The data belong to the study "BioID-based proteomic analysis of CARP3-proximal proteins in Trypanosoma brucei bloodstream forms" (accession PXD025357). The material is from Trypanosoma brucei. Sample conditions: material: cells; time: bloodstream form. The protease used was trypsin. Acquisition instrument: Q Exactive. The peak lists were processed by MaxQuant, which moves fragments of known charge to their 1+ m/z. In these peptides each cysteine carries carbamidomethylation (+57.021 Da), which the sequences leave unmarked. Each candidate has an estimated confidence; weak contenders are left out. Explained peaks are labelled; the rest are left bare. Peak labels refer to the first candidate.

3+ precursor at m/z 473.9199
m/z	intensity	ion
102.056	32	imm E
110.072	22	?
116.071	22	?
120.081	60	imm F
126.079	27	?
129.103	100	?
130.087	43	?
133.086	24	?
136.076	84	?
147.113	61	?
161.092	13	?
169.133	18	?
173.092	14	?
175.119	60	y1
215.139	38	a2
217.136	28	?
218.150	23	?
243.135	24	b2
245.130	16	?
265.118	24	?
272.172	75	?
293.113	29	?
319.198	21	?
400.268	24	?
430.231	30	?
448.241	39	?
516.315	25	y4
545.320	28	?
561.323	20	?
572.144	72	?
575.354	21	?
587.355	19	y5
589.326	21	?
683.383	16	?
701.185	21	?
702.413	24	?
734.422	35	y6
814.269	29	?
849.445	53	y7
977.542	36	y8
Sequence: IEAEKDFAEIVR [secure]
Modified residues: none
Theoretical neutral mass: 1418.7405 Da
Error: -1.9 ppm
Protein: C2H2-type domain-containing protein (Tb10.70.5020, Q38BY1)
Species: Trypanosoma brucei
Measured neutral mass: 1418.738 Da
Order not shown by the fragments: I1-E2, A3-E4, E9-V11